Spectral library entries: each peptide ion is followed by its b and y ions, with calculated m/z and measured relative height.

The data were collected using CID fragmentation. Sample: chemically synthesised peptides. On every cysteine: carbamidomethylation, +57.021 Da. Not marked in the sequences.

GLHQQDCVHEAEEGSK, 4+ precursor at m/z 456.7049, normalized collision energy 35
551.902; I=999 [y14+++]
573.248; I=771 [y10++]
630.762; I=762 [y11++]
493.233; I=426 [y9++]
420.177; I=351 [b7++]
420.209; I=351 [y4+]
443.699; I=261 [y8++]
291.166; I=233 [y3+]
564.289; I=231 [b5+]
702.802; I=219 [b12++]
340.162; I=198 [b6++]
402.177; I=168 [b10+++]
638.280; I=155 [b11++]
436.230; I=141 [b4+]
694.791; I=121 [y12++]
620.289; I=100 [y6+]
506.216; I=89 [y13+++]
425.856; I=86 [b11+++]
549.251; I=85 [y5+]
308.172; I=82 [b3+]
538.241; I=77 [b9++]
282.648; I=76 [b5++]
382.501; I=64 [y10+++]
468.870; I=64 [b12+++]
602.762; I=61 [b10++]
511.884; I=51 [b13+++]
589.597; I=47 [y15+++]
749.331; I=43 [y7+]
359.163; I=41 [b9+++]
296.135; I=32 [y8+++]
171.113; I=31 [b2+]
679.316; I=28 [b6+]
375.169; I=27 [y7++]
147.113; I=25 [y1+]
469.711; I=24 [b8++]
559.902; I=24 [b15+++]
758.820; I=23 [y13++]
463.530; I=22 [y12+++]
218.619; I=18 [b4++]
767.323; I=16 [b13++]
795.834; I=15 [b14++]
275.129; I=15 [y5++]
886.390; I=13 [y8+]
234.145; I=13 [y2+]
210.608; I=12 [y4++]
310.648; I=10 [y6++]
329.158; I=6 [y9+++]
938.415; I=4 [b8+]
827.350; I=3 [y14++]
839.346; I=3 [b7+]
839.350; I=3 [b15++]
985.458; I=2 [y9+]
1075.474; I=1 [b9+]

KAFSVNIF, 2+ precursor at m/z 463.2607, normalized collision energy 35
760.435; I=999 [b7+]
166.086; I=357 [y1+]
647.351; I=290 [b6+]
380.721; I=249 [b7++]
533.308; I=190 [b5+]
393.213; I=101 [y3+]
279.170; I=76 [y2+]
347.208; I=54 [b3+]
579.314; I=32 [y5+]
200.139; I=24 [b2+]
434.240; I=23 [b4+]
324.179; I=20 [b6++]
492.282; I=15 [y4+]
726.382; I=14 [y6+]
797.419; I=1 [y7+]
267.158; I=1 [b5++]

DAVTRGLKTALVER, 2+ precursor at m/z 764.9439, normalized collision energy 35
707.430; I=999 [y13++]
986.599; I=113 [y9+]
1354.769; I=80 [b13+]
677.888; I=37 [b13++]
713.394; I=34 [b7+]
543.289; I=33 [b5+]
688.399; I=31 [y6+]
671.912; I=29 [y12++]
816.494; I=26 [y7+]
841.489; I=25 [b8+]
571.854; I=21 [y10++]
622.378; I=20 [y11++]
600.310; I=18 [b6+]
587.351; I=17 [y5+]
1126.658; I=17 [b11+]
1225.726; I=17 [b12+]
929.578; I=16 [y8+]
1013.574; I=13 [b10+]
942.537; I=12 [b9+]
516.314; I=10 [y4+]
613.367; I=9 [b12++]
357.201; I=7 [b7++]
304.162; I=7 [y2+]
286.140; I=7 [b3+]
403.230; I=7 [y3+]
387.187; I=7 [b4+]
493.803; I=5 [y9++]
507.291; I=4 [b10++]
465.293; I=4 [y8++]
421.248; I=3 [b8++]
1142.700; I=2 [y10+]
1243.748; I=2 [y11+]
1342.817; I=1 [y12+]
1413.854; I=1 [y13+]

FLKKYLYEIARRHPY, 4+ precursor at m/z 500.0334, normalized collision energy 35
602.815; I=999 [y9++]
617.353; I=883 [y14+++]
659.357; I=750 [y10++]
804.936; I=667 [y12++]
740.888; I=595 [y11++]
521.283; I=401 [y8++]
456.762; I=335 [y7++]
573.667; I=202 [b13+++]
478.784; I=149 [b7++]
279.134; I=125 [y2+]
536.960; I=103 [y12+++]
397.252; I=101 [b6++]
439.907; I=91 [y10+++]
517.350; I=82 [b4+]
527.980; I=80 [b12+++]
261.160; I=79 [b2+]
340.710; I=75 [b5++]
182.081; I=74 [y1+]
599.847; I=72 [b9++]
402.212; I=58 [y9+++]
572.294; I=56 [y4+]
680.413; I=54 [b5+]
400.220; I=44 [y6++]
400.234; I=44 [b9+++]
416.193; I=37 [y3+]
389.255; I=37 [b3+]
475.947; I=36 [b11+++]
793.497; I=34 [b6+]
543.305; I=27 [b8++]
791.467; I=22 [b12++]
259.178; I=22 [b4++]
494.261; I=21 [y11+++]
319.525; I=14 [b7+++]
243.470; I=10 [y5+++]
347.858; I=10 [y8+++]
868.983; I=10 [y13++]
799.432; I=9 [y6+]
265.171; I=8 [b6+++]
173.121; I=8 [b4+++]
364.701; I=7 [y5++]
191.436; I=4 [y4+++]
267.149; I=4 [y6+++]
304.844; I=3 [y7+++]
728.395; I=3 [y5+]
1085.603; I=3 [b8+]
956.560; I=2 [b7+]
912.516; I=2 [y7+]
195.131; I=2 [b3++]
925.525; I=1 [y14++]
1425.825; I=1 [b11+]

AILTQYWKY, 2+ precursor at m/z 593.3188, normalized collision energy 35
876.461; I=999 [b7+]
1004.556; I=936 [b8+]
1001.509; I=742 [y7+]
888.425; I=581 [y6+]
501.258; I=568 [y7++]
310.176; I=549 [y2+]
502.782; I=422 [b8++]
659.319; I=328 [y4+]
527.319; I=300 [b5+]
496.255; I=271 [y3+]
690.382; I=241 [b6+]
298.213; I=233 [b3+]
182.081; I=227 [y1+]
787.377; I=186 [y5+]
399.260; I=149 [b4+]
185.128; I=143 [b2+]
557.800; I=39 [y8++]
444.716; I=13 [y6++]
394.192; I=9 [y5++]
1114.593; I=1 [y8+]